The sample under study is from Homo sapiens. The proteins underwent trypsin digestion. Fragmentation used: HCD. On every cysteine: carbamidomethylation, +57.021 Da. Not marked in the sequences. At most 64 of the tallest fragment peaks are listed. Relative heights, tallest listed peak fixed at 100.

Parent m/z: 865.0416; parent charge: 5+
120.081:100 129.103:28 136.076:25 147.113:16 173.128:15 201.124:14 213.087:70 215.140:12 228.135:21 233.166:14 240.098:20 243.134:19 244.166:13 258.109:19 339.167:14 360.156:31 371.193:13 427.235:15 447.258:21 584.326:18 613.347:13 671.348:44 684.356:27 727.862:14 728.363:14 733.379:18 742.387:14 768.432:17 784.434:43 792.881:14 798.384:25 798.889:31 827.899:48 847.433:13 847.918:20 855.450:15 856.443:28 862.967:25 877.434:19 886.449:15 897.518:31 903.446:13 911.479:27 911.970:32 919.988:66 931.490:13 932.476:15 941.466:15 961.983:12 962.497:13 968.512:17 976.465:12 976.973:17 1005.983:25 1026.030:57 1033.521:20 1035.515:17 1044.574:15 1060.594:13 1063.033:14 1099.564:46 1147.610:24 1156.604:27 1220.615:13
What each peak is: F immonium 120.081 | y1-H2O 129.103 | Y immonium 136.076 | y1 147.113 | int. LS-CO 173.128 | int. LS 201.124 | int. PD 213.087 | int. LE-CO 215.140 | int. LN 228.135 | int. EQ-H2O 240.098 | int. LE 243.134 | int. EQ 258.109 | int. PDF 360.156 | int. LEQ 371.193 | y4 447.258 | b5 613.347 | y6 671.348 | b17+++ 684.356 | y12++ 727.862 | y12++ iso1 728.363 | b18+++ 733.379 | y7 784.434 | y14++ 827.899 | b14++ 862.967 | y15++ 877.434 | y8 897.518 | b15-NH3++ 911.479 | b15++ 919.988 | y16++ 941.466 | b16++ 968.512 | y17++ 1005.983 | b17++ 1026.030 | b18++ 1099.564 | y10 1147.610
Peptide: KYLAHLEQLKEEELNPDFIEQVAEFCSYILSHSNVK - confident, 99%
Elemental formula: C195H298N48O61S | Calculated monoisotopic mass: 4320.1413 Da | Matched intensity: 66% | Cleavages seen: 17 of 35 | Species: Homo sapiens | Residues the ladder does not order: K1-H5, L6-L14, A23-E24, F25-C26, S27-Y28, S31-H32, S33-V35